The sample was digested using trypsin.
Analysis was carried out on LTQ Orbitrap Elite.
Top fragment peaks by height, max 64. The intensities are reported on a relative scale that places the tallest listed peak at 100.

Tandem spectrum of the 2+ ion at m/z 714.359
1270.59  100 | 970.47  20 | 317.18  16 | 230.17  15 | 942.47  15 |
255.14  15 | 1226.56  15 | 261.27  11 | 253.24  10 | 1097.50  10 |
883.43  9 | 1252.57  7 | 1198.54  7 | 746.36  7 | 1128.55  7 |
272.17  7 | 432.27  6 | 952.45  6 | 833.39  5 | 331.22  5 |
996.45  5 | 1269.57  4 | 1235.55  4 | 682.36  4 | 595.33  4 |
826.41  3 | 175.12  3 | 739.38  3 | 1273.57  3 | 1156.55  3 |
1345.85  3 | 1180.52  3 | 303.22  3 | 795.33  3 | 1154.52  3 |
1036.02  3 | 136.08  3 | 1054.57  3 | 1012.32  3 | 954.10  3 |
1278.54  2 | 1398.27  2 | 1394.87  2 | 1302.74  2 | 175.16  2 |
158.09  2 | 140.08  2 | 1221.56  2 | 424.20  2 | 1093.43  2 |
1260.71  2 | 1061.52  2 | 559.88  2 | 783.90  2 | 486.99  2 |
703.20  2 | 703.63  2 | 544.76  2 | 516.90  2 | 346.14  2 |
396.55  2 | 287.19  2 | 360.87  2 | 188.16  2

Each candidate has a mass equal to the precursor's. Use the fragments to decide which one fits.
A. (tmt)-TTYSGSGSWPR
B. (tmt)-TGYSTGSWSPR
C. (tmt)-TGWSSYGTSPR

Answer: A

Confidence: 99%
Peak assignments: 175.12: y1, 272.17: y2, 746.36: y7, 833.39: y8, 996.45: y9, 1097.50: y10, 331.22: b1, 432.27: b2, 595.33: b3, 682.36: b4, 739.38: b5, 826.41: b6, 883.43: b7, 970.47: b8, 1156.55: b9, 158.09: y1-NH3, 255.14: y2-NH3, 952.45: b8-H2O, 303.22: a1, 942.47: a8, 136.08: imm(Y), 230.17: whole tag